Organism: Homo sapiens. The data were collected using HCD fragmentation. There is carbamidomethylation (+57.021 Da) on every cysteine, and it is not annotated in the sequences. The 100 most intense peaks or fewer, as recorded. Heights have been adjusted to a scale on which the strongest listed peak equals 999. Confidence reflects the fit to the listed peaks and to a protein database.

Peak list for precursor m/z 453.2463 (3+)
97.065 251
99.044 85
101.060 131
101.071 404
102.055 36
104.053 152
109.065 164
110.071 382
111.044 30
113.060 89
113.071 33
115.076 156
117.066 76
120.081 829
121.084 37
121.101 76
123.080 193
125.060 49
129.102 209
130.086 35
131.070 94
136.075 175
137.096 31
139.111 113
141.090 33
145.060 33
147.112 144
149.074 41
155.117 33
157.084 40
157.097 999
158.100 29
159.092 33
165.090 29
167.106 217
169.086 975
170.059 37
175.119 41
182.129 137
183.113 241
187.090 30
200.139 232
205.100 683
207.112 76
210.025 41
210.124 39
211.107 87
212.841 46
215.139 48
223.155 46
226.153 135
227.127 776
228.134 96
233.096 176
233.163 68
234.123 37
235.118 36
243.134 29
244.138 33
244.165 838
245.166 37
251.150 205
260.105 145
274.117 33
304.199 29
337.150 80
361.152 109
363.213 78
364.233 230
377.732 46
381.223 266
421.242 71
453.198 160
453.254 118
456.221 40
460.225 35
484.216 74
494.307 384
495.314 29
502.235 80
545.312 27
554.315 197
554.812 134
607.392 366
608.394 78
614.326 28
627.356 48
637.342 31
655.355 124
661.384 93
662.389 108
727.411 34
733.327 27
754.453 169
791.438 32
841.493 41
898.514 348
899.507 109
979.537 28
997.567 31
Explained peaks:
immonium Q 101.07
immonium M 104.05
immonium H 110.07
immonium F 120.08
immonium F 13C 121.08
y(1)-H2O 129.10
y(1)-NH3 130.09
y(1) 147.11
a(2) 205.10
y(2)-H2O 226.15
b(2) 233.10
y(2) 244.17
y(2) 13C 245.17
y(5)(2+) 304.20
b(3) 361.15
y(3)-H2O 363.21
internal ILH 364.23
y(6)(2+) 377.73
y(3) 381.22
y(7)(2+) 421.24
b(4) 460.23
y(4) 494.31
y(4) 13C 495.31
y(10)-H2O(2+) 554.32
y(10)-H2O(2+) 13C 554.81
y(5) 607.39
y(5) 13C 608.39
b(7)-H2O 733.33
y(6) 754.45
y(7) 841.49
y(8) 898.51
y(9) 997.57
What it could be:
1) TMQVGSFILHPK - confident
Theoretical neutral mass: 1356.7224 Da | Error: -3.9 ppm | Bonds covered: 10 of 11 | Source protein: Integrin alpha-3 (ITGA3, P26006) | Protein positions: 253-264 | Taxon: Homo sapiens | Residues whose order the peaks leave open: T1-M2